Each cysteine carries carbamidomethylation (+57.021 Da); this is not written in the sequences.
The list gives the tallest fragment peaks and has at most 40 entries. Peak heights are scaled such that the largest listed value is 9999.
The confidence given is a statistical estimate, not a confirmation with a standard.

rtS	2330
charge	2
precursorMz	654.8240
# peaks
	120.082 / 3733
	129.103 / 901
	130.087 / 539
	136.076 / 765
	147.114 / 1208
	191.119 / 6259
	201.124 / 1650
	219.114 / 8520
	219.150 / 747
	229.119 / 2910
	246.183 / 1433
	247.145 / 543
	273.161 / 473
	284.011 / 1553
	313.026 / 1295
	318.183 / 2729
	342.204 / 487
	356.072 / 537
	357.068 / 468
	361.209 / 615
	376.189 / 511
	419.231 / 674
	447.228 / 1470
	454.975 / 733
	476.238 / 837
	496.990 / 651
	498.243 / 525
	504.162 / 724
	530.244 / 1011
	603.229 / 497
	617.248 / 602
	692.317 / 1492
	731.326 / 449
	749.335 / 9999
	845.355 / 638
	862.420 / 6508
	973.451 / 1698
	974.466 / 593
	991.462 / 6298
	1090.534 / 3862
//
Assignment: AFVELGSEDDVK
Est. probability: 0.99
Molecular formula: C57H89N13O22
Calculated mass: 1307.6245 Da
Error: +6.8 ppm
Intensity explained: 86%
Organism: Homo sapiens
Observed mass: 1307.633 Da
Ion assignments:
147.11  y1+
246.18  y2+
361.21  y3+
476.24  y4+
692.32  y6+
749.34  y7+
862.42  y8+
991.46  y9+
1090.53  y10+
219.11  b2+
318.18  b3+
447.23  b4+
129.10  y1-H2O+
130.09  y1-NH3+
731.33  y7-H2O+
973.45  y9-H2O+
191.12  a2+
419.23  a4+
201.12  int. VE-CO
219.15  int. FV-CO
229.12  int. VE
247.15  int. FV
342.20  int. VEL
376.19  int. FVE
120.08  imm(F)

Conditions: Organism(s): Homo sapiens. Precursor fragmentation: HCD.